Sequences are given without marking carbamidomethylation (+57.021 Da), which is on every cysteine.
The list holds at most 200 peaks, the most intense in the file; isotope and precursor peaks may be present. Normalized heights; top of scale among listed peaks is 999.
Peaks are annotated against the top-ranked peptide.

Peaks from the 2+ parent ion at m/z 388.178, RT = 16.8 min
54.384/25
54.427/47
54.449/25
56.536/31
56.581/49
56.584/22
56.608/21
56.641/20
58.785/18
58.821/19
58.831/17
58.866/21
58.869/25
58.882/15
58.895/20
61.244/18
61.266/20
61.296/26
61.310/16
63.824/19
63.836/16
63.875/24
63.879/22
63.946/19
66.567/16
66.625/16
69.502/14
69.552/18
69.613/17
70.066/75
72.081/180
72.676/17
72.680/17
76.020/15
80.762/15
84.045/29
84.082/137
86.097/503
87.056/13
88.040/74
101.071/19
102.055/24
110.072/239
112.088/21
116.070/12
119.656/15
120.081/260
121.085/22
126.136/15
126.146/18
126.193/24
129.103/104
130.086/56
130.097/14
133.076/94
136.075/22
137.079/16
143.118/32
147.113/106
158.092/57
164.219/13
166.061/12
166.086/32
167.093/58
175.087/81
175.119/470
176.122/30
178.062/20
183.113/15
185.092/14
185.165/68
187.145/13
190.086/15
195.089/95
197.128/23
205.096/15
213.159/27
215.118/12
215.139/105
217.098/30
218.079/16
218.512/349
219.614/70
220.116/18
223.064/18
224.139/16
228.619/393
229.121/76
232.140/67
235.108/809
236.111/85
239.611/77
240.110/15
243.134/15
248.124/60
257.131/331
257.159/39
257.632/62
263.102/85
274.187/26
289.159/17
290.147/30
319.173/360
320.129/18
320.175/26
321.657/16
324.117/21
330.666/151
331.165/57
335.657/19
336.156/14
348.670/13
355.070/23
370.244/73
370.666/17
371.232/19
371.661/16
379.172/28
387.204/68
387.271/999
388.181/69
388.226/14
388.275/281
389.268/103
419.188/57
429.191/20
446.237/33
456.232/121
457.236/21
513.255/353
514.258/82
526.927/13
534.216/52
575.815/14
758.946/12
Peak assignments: y1 +R at 175.119, y2 +G at 232.140, y3 +S at 319.173, y4 +H at 456.232, y4++ at 228.619, y5 +G at 513.255, y5++ at 257.131, y6++ +F at 330.666, b2 +DF at 263.102, b3 +G at 320.129, y1-NH3 at 158.092, y4-H2O++ at 219.614, y5-H2O++ at 248.124, y6-H2O++ at 321.657, a1 at 88.040, a2 at 235.108, precursor-H2O++ at 379.172, precursor++ at 388.181, int. GH-CO at 167.093, int. GH at 195.089, int. FG at 205.096, int. FGHS at 429.191, imm. H at 110.072, imm. R-NH3 at 112.088, imm. F at 120.081, imm. F isotope at 121.085, y1 isotope at 176.122, y4-H2O++ isotope at 220.116, y4++ isotope at 229.121, a2 isotope at 236.111, y5++ isotope at 257.632, y3 isotope at 320.175, y6++ isotope at 331.165, y4 isotope at 457.236, y5 isotope at 514.258
Candidates: {"DFGHSGR": "99%"}
PTMs: none | Elemental formula: C32H46N12O11 | Matched intensity: 48% | Backbone bonds with an ion: 6 of 6 | Species: Drosophila melanogaster | Stretches of unproven order: none

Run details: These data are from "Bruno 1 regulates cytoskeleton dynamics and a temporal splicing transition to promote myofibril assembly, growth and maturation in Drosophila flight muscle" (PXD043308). In terms of species, the sample is from Drosophila melanogaster. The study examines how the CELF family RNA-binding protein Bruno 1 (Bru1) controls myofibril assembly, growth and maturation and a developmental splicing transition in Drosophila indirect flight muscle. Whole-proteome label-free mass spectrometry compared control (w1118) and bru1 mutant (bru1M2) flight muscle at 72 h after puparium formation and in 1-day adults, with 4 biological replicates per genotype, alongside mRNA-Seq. Conditions of this sample: material: flight muscle. Enzyme used for proteolysis: trypsin. The spectra come from Q Exactive HF, and fragmentation was by HCD.